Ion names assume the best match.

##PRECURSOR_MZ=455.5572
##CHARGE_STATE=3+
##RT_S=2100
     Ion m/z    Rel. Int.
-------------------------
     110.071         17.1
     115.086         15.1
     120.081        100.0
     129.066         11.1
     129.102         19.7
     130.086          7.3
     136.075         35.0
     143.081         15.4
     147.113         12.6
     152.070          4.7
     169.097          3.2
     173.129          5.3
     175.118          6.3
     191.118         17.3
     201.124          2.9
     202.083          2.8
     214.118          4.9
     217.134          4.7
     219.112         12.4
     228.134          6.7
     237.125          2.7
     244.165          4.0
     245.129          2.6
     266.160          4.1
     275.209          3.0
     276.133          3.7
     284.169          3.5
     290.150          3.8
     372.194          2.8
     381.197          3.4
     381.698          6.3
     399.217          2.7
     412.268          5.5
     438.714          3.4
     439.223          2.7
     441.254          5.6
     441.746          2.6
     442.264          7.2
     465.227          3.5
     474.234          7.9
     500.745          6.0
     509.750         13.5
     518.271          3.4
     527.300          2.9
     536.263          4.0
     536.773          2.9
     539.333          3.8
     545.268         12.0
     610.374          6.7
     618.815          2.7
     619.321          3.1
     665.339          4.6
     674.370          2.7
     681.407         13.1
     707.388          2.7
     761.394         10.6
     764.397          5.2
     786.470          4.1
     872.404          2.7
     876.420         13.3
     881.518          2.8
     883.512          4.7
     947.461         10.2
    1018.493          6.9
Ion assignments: H immonium 110.071, internal-AA-CO 115.086, F immonium 120.081, b(2) 129.066, y(1)-H2O 129.102, y(1)-NH3 130.086, internal-AA 143.081, y(1) 147.113, internal-AF-CO 191.118, internal-AAA 214.118, internal-AF 219.112, internal-HK 266.160, y(2) 275.209, b(3) 276.133, internal-AFA 290.150, y(6)-H2O++ 372.194, y(6)++ 381.197, y(3) 412.268, y(7)++ 438.714, y(8)-H2O++ 465.227, y(8)++ 474.234, y(9)-H2O++ 500.745, y(9)++ 509.750, y(4) 527.300, y(10)-H2O++ 536.263, y(10)++ 545.268, y(11)++ 618.815, y(11)++ M+1 619.321, y(5) 674.370, y(6) 761.394, y(7) 876.420, y(8) 947.461, y(9) 1018.493
Best match: GAFAAADSFDHKK 0.99
Error: -1.7 ppm
Intensity explained: 68%
From protein: Parvalbumin alpha (Pvalb, P32848)
Residues: 17-29
Protein's organism: Mus musculus
Specificity: one end was not made by the enzyme

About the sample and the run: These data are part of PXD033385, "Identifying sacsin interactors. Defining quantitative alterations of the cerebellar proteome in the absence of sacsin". Species listed for the study: Homo sapiens and Mus musculus. Recorded for this sample: strain: C57BL/6; material: cerebellum; genotype: wild type; extract: whole tissue lysate (8 M urea); method: Orbitrap Exploris 480. Peptides were produced with trypsin as the protease. Fragment ions were generated by HCD.